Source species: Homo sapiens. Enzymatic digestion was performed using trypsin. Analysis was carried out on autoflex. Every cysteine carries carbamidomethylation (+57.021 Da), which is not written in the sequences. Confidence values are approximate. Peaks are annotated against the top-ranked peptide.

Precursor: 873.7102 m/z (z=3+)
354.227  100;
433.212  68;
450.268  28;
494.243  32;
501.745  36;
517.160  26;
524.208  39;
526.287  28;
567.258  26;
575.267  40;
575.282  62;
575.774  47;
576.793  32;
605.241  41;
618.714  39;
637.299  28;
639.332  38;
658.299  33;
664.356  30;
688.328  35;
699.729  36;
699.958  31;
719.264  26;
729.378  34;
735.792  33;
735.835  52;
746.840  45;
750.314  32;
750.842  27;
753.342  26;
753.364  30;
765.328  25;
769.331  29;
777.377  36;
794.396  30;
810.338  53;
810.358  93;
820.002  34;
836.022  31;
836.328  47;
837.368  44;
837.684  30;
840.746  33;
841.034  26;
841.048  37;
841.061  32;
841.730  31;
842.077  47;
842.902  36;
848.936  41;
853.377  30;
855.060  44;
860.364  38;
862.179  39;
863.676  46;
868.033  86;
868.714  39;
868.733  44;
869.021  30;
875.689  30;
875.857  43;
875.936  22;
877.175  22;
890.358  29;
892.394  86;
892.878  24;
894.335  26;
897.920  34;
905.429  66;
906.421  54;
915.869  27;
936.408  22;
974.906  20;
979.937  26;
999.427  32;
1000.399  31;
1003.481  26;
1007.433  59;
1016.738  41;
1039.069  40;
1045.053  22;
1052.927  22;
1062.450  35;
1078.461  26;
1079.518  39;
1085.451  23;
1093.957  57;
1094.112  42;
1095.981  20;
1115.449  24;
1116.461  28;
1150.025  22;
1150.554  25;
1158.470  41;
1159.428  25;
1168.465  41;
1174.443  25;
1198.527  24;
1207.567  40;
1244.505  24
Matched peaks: 433.212 y5, 837.368 y9, 1115.449 y11 +DY, 1244.505 y12 +E, 735.792 y14^2 +PE, 905.429 b7, 501.745 b8^2 +P, 575.282 b9^2 +F, 688.328 b11^2 +PE, 810.358 b13^2 +ED, 1093.957 b18^2, 354.227 b3-H3PO4, 526.287 b9-H3PO4^2, 639.332 b11-H3PO4^2, 842.902 b14-H3PO4^2, 1085.451 b18-NH3^2, 841.061 p-H3PO4^3, 868.033 p-NH3^3, 1116.461 y11 iso1
Best hit: RKS[Phospho]PLQDPFPEEDYSSTEGSGGR
Confidence in the match: 90%
Modified residues: phosphorylation on S3
Calculated monoisotopic mass: 2618.1286 Da
Precursor mass error: -7.6 ppm
Bond coverage: 8 of 22
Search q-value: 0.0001
Protein: Interferon alpha/beta receptor 2 (IFNAR2, P48551)
Position in protein: 398-420
Taxon: Homo sapiens
Neutral mass: 2618.109 Da